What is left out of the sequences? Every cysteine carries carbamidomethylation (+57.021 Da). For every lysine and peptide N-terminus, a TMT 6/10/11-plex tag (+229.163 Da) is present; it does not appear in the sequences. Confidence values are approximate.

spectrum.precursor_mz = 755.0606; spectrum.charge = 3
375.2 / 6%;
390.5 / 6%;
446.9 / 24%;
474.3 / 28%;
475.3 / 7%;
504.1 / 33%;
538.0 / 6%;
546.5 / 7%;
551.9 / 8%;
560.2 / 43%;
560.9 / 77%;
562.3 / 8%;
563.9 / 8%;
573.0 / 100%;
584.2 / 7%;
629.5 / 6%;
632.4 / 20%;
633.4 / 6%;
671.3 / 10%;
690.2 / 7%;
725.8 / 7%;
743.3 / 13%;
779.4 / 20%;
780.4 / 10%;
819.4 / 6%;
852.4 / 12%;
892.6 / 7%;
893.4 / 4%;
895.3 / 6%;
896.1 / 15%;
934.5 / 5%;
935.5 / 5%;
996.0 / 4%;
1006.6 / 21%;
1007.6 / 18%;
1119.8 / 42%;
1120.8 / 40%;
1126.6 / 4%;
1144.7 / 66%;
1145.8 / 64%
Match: DSTVFLNIPLDEESPTTR - 99%
Modifications: only the fixed ones | Formula: C96[13C]4H160N23[15N]O35 | Share of listed intensity explained: 57% | Backbone bonds with an ion: 10 of 17 | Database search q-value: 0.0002 | From protein: Hydrogenase maturase HydF (M4QSK6) | Measured neutral mass: 2262.160 Da
Explained peaks:
b6++: 446.9
y4: 474.3
y4 isotope: 475.3
b7++: 504.1
y10-H2O++: 563.9
y10++: 573.0
y11++: 629.5
b4: 632.4
b4 isotope: 633.4
y6: 690.2
y13++: 743.3
b5: 779.4
b5 isotope: 780.4
y7: 819.4
b13++: 852.4
b6: 892.6
b6 isotope: 893.4
y8: 934.5
b7: 1006.6
b8: 1119.8
y10: 1144.7

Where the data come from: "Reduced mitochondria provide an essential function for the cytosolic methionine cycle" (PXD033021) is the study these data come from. The biological source of the sample is Paratrimastix pyriformis. The sample: material: cells; tmt channels: differential centrifugation subcellular fractions (LOPIT). Enzyme: trypsin. Fragmentation by CID; spectra measured on Orbitrap Fusion. Low-resolution MS/MS; allow 0.5 m/z on fragment masses.